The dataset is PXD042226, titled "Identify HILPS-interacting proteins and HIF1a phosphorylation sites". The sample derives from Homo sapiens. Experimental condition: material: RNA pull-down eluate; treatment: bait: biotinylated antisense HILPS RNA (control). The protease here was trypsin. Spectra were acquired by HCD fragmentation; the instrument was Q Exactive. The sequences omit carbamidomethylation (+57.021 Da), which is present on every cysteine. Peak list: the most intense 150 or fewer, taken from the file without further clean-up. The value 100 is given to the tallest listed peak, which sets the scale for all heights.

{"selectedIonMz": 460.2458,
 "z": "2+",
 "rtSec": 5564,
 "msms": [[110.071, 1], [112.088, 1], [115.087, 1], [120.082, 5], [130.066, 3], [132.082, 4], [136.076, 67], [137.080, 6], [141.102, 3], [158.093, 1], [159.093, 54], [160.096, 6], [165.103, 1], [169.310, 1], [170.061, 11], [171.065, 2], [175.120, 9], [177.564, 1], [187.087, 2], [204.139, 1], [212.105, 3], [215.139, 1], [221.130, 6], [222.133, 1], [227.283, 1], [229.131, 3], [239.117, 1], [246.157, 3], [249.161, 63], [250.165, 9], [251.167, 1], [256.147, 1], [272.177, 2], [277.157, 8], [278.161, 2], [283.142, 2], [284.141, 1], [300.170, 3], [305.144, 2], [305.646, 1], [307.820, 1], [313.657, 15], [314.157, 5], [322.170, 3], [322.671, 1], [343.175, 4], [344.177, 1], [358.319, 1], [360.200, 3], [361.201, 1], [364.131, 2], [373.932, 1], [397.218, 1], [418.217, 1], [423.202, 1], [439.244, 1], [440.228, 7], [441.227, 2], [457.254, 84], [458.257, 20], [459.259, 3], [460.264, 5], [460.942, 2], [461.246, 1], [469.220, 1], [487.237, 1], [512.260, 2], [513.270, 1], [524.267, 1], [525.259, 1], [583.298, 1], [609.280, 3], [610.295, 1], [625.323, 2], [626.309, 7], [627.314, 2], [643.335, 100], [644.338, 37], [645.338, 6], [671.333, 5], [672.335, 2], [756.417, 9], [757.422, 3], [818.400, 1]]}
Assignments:
- 175.12: y1
- 246.16: y2
- 360.20: y3
- 457.25: y4
- 229.13: y4(2+)
- 643.34: y5
- 322.17: y5(2+)
- 756.42: y6
- 277.16: b2
- 158.09: y1-17
- 343.18: y3-17
- 439.24: y4-18
- 440.23: y4-17
- 626.31: y5-17
- 313.66: y5-17(2+)
- 249.16: a2
- 212.11: internal-PN
- 256.15: internal-WP-28
- 272.18: internal-IW-28
- 283.14: internal-PNA
- 284.14: internal-WP
- 300.17: internal-IW
- 469.22: internal-WPNA
- 112.09: imm(R-17)
- 136.08: imm(Y)
- 159.09: imm(W)
- 137.08: imm(Y) isotope
- 160.10: imm(W) isotope
- 250.17: a2 isotope
- 251.17: a2 2nd isotope
- 278.16: b2 isotope
- 314.16: y5-17(2+) isotope
- 322.67: y5(2+) isotope
- 344.18: y3-17 isotope
- 361.20: y3 isotope
- 458.26: y4 isotope
- 459.26: y4 2nd isotope
- 627.31: y5-17 isotope
- 644.34: y5 isotope
- 645.34: y5 2nd isotope
- 757.42: y6 isotope
Candidates:
* YIWPNAR (confidence 0.99)
Modified residues: none | Elemental formula: C44H62N12O10 | Precursor mass error: +6.4 ppm | Matched intensity: 87% | Bond coverage: 6 of 6 | From protein: Methylcrotonoyl-CoA carboxylase beta chain, mitochondrial (MCCC2, Q9HCC0) | Protein positions: 463-469 | Neutral mass: 918.477 Da | Cleavage: one end was not made by the enzyme